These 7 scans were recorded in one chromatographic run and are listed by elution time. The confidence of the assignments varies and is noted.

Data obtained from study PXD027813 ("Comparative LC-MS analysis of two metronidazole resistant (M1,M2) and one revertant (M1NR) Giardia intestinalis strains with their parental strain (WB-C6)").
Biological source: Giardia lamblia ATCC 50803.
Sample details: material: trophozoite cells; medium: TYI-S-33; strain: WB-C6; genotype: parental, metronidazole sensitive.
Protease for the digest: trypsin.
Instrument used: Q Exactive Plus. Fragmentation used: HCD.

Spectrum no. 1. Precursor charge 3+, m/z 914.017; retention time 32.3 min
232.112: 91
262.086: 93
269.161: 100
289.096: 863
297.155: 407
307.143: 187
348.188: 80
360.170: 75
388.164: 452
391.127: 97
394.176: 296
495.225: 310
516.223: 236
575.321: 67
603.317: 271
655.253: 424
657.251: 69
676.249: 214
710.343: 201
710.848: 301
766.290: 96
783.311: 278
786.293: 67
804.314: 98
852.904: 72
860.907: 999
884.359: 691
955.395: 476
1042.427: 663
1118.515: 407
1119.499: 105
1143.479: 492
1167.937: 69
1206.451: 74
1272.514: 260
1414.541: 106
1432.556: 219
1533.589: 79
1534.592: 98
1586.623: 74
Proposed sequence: GAC(cam)VQC(cam)QGNC(cam)ATC(cam)ETSATQC(cam)TSC(cam)K selected as M+1
Confidence in the match: 99%
Matched intensity: 69%
Peak labels:
| m/z | ion |
|---|---|
| 289.10 | b3 |
| 884.36 | y7 |
| 1042.43 | y9 |
| 1143.48 | y10 |
| 955.40 | y8 |
| 388.16 | b4 |
| 655.25 | y5 |
| 495.23 | y4 |
| 394.18 | y3 |
| 783.31 | y6 |
| 1272.51 | y11 |
| 516.22 | b5 |
| 1432.56 | y12 |
| 676.25 | b6 |
| 307.14 | y2 |
| 1414.54 | y12-H2O |
| 804.31 | b7 |
| 1534.59 | y13 13C |
| 391.13 | int TC(cam)E |
| 766.29 | y6-NH3 |
| 262.09 | int TC(cam) |
| 1533.59 | y13 |
| 360.17 | a4 |
| 1586.62 | y14-H2O |
| 1206.45 | b11 |
| 1167.94 | y20-NH3^2 |
| 786.29 | b7-H2O |

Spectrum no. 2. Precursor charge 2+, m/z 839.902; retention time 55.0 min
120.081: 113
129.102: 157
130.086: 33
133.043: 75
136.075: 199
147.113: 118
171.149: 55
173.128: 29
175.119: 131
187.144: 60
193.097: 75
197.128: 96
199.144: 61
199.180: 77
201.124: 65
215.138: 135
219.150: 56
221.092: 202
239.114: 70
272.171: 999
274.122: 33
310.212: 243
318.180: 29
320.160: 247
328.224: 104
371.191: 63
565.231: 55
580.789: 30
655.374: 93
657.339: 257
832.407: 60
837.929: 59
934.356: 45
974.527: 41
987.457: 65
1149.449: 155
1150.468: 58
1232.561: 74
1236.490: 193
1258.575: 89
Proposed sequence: LTLLSGSAC(cam)DSNADPR selected as M+2
Confidence in the match: 90%
Matched intensity: 49%
Peak labels:
| m/z | ion |
|---|---|
| 272.17 | y2 |
| 310.21 | b3-H2O |
| 1236.49 | y12 |
| 1149.45 | y11 |
| 215.14 | b2 |
| 175.12 | y1 |
| 328.22 | b3 |
| 197.13 | b2-H2O |
| 133.04 | imm. C(cam) |
| 201.12 | int LS |
| 187.14 | a2 |
| 934.36 | y8 |
| 173.13 | int LS-CO |

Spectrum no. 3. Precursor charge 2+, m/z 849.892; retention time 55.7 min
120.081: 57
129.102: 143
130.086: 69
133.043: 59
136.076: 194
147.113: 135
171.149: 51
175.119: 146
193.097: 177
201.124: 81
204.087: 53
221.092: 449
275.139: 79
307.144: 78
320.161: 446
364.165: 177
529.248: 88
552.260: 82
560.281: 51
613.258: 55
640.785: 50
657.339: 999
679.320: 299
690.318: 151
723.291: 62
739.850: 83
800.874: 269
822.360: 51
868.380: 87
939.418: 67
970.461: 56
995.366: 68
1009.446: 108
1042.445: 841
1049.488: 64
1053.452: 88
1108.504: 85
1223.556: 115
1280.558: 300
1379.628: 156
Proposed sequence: GYVVGDVTNDPPVGC(cam)K with a sodium ion in place of a proton (+21.982 Da); the site is not settled
Confidence in the match: 90%
Peak labels:
| m/z | ion |
|---|---|
| 657.34 | y6 |
| 1042.45 | b10 |
| 221.09 | b2 |
| 320.16 | b3 |
| 1280.56 | y12 |
| 136.08 | imm. Y |
| 193.10 | a2 |
| 364.17 | y3 |
| 1379.63 | y13 |
| 690.32 | y13^2 |
| 129.10 | y1-H2O |
| 147.11 | y1 |
| 1009.45 | y9 |
| 1108.50 | y10 |
| 739.85 | y14^2 |
| 201.12 | int VT |
| 307.14 | y2 |
| 130.09 | y1-NH3 |
| 133.04 | imm. C(cam) |
| 560.28 | y5 |
| 640.79 | y12^2 |

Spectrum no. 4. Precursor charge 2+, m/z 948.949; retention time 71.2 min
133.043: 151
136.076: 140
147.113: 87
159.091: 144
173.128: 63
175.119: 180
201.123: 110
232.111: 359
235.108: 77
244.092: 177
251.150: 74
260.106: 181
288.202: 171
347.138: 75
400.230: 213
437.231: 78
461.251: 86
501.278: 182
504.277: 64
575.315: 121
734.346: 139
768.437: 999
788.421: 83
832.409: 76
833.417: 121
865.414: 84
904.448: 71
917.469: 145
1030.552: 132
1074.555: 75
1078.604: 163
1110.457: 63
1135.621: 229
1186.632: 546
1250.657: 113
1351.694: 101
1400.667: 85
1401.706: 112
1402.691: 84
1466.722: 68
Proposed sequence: ENWDTDGPNVPGITPQR selected as M+1
Confidence in the match: 99%
Matched intensity: 42%
Peak labels:
| m/z | ion |
|---|---|
| 768.44 | y7 |
| 1135.62 | y11 |
| 400.23 | y3 |
| 501.28 | y4 |
| 175.12 | y1 |
| 244.09 | b2 |
| 1078.60 | y10 |
| 159.09 | imm. W |
| 1250.66 | y12 |
| 1351.69 | y13 |
| 1466.72 | y14 |
| 1110.46 | b10-H2O |

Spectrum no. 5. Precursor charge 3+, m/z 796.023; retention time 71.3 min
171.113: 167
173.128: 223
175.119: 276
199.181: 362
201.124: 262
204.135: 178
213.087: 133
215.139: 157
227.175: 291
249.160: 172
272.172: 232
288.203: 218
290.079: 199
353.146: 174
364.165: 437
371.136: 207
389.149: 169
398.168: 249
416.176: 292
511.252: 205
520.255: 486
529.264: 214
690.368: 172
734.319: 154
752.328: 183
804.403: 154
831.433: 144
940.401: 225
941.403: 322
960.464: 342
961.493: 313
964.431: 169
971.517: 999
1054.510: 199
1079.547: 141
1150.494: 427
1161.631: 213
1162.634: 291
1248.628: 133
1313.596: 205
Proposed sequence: EC(cam)VVTYPDGTIGEC(cam)NGIGVC(cam)GK selected as M+1
Confidence in the match: 90%
Matched intensity: 29%
Peak labels:
| m/z | ion |
|---|---|
| 520.26 | y5 |
| 364.17 | y3 |
| 1150.49 | y11 |
| 371.14 | b3-H2O |
| 290.08 | b2 |
| 752.33 | b6 |
| 204.14 | y2 |
| 690.37 | y7 |
| 964.43 | y9 |
| 389.15 | b3 |
| 734.32 | b6-H2O |
| 804.40 | y8 |

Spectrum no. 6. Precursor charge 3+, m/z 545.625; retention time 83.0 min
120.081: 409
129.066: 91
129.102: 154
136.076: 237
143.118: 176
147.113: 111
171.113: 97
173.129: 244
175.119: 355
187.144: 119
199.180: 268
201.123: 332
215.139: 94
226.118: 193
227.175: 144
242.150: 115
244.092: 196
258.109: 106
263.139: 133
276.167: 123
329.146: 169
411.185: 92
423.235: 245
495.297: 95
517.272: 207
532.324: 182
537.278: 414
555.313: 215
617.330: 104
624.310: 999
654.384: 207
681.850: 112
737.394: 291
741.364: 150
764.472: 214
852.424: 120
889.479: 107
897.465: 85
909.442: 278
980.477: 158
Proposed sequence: LLQEAVAGDLSNFTR selected as M+1
Confidence in the match: 99%
Matched intensity: 72%
Peak labels:
| m/z | ion |
|---|---|
| 624.31 | y5 |
| 537.28 | y4 |
| 120.08 | imm. F |
| 175.12 | y1 |
| 201.12 | int LS |
| 737.39 | y6 |
| 909.44 | y8 |
| 199.18 | a2 |
| 423.24 | y3 |
| 173.13 | int LS-CO |
| 555.31 | b5 |
| 654.38 | b6 |
| 244.09 | int AGD |
| 143.12 | int AV-CO |
| 329.15 | int QEA |
| 980.48 | y9 |
| 227.18 | b2 |
| 276.17 | y2 |
| 852.42 | y7 |
| 242.15 | int LQ |
| 258.11 | int QE |
| 171.11 | int AV |
| 129.07 | int AG |
| 897.47 | b9 |

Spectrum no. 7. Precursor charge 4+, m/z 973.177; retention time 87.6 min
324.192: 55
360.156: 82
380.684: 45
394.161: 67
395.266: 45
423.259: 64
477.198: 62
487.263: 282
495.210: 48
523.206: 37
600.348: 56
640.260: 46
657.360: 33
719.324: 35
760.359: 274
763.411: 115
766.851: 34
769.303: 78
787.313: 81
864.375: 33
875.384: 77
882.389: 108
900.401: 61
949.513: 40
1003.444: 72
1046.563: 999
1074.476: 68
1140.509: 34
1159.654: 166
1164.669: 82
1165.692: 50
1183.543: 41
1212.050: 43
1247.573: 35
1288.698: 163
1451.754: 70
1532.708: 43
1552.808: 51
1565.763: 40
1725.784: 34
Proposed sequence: GHALESDETSLGDDLDTDVAEGEPFDVAQDPSANSER selected as M+1
Confidence in the match: 60%
Peak labels:
| m/z | ion |
|---|---|
| 760.36 | y7 |
| 875.38 | y8 |
| 1003.44 | y9 |
| 1074.48 | y10 |
| 380.68 | y7^2 |
| 1532.71 | y14 |
| 1140.51 | b11 |
| 766.85 | y14^2 |